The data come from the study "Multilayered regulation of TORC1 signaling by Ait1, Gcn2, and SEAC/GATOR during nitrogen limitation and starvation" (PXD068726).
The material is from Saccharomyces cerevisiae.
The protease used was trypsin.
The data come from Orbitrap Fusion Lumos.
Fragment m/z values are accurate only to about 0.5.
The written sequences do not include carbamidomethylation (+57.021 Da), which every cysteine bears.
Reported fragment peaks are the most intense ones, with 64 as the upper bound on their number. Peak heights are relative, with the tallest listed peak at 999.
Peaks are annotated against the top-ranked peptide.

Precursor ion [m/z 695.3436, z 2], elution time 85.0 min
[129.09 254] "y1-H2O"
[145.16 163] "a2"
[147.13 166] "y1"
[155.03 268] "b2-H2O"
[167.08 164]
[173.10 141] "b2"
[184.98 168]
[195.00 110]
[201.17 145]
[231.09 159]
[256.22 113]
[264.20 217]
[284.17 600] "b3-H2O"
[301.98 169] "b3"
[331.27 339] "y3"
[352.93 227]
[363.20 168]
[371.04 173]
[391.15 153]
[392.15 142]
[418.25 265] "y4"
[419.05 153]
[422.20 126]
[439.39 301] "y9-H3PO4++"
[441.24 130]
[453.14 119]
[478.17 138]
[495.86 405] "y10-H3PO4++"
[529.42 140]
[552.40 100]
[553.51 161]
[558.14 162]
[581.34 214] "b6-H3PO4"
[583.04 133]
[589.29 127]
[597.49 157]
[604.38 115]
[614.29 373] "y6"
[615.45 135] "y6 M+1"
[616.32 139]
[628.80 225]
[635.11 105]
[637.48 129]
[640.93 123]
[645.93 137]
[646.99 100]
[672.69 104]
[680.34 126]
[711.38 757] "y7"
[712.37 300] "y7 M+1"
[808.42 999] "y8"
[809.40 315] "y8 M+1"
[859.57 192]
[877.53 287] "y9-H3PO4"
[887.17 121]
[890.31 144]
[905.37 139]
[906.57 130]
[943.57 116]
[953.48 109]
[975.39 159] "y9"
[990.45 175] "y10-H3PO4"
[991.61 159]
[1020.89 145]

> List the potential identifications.
ATEIS(+79.97)PPPVSPSK - high, 99%

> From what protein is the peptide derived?
mRNA transport factor GFD1 (GFD1, Q04839), residues 102 to 114.

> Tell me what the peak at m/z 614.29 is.
m/z 614.29 is due to y6, that is, the last 6 residues (PVSPSK), charge 1+.